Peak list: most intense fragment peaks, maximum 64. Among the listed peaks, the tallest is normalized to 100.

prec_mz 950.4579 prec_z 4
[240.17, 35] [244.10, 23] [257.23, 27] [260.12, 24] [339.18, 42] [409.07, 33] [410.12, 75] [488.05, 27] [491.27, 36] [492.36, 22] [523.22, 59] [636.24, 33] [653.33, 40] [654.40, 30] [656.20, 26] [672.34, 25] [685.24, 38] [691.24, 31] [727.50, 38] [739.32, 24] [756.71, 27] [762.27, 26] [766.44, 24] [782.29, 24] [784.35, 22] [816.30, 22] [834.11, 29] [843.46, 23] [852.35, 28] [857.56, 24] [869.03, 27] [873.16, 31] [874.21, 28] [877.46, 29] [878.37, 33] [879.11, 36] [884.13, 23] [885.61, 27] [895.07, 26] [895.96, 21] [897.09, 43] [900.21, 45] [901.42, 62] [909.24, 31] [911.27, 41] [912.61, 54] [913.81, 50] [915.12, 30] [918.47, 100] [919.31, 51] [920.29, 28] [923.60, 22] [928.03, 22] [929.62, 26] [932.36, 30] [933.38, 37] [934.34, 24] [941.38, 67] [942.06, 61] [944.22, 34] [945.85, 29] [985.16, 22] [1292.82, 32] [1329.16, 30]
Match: QQVALLMQMTAEESANSPVDTTPKHPSQSTVC[Carbamidomethyl]QK[Carbamidomethyl] [very weak]; QQVALLMQMTAEESANSPVDTTPK[Carbamidomethyl]HPSQSTVC[Carbamidomethyl]QK [very weak]; QQVALLMQMTAEESANSPVDTTPKH[Carbamidomethyl]PSQSTVC[Carbamidomethyl]QK [very weak]
Too few site-determining ions to place the modification firmly.
Precursor neutral mass: 3797.802 Da
Peak labels under the best match:
257.23 b(2)
653.33 b(6)
727.50 y(12)++
762.27 y(6)-NH3
766.44 b(7)-H2O
784.35 b(7)
912.61 b(8)
1292.82 y(23)++

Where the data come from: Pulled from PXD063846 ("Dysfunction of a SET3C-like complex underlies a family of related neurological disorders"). Derived from Mus musculus. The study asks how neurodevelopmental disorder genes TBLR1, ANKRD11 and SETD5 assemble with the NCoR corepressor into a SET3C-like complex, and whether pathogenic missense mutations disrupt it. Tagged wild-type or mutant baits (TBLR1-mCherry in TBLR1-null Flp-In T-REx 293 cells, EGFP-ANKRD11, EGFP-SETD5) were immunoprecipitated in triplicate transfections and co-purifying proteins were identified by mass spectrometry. Conditions of this sample: material: cells; treatment: bait: wild-type EGFP-ANKRD11. The sample was digested using trypsin. The fragments were produced by HCD. Low-resolution MS/MS; allow 0.5 m/z on fragment masses.